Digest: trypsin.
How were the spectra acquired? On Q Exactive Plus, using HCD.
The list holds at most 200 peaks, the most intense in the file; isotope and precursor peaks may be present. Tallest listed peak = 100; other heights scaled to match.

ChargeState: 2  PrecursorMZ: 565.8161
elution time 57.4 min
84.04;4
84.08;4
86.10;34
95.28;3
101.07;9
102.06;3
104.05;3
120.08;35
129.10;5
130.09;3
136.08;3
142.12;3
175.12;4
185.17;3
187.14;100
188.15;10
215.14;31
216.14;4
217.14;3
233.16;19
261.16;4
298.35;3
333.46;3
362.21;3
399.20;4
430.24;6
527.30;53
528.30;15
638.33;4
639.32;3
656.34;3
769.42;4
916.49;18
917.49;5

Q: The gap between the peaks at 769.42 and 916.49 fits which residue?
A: It works out to 147.07, which fits phenylalanine (F) (residue mass 147.07).

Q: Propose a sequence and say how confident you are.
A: TLFLEPPWK (0.99)

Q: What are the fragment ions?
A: [(84.04, "imm E-H2O"), (84.08, "imm K-NH3"), (86.10, "imm L/I"), (102.06, "imm E"), (120.08, "imm F"), (129.10, "y1-H2O"), (130.09, "y1-NH3"), (187.14, "a2"), (188.15, "a2 13C"), (215.14, "b2"), (216.14, "b2 13C"), (233.16, "internal LF-CO"), (261.16, "internal LF"), (362.21, "b3"), (430.24, "y3"), (527.30, "y4"), (528.30, "y4 13C"), (638.33, "y5-H2O"), (656.34, "y5"), (769.42, "y6"), (916.49, "y7"), (917.49, "y7 13C")]

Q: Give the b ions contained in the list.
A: b2 and b3.

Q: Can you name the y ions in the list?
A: y3, y4, y5, y6 and y7.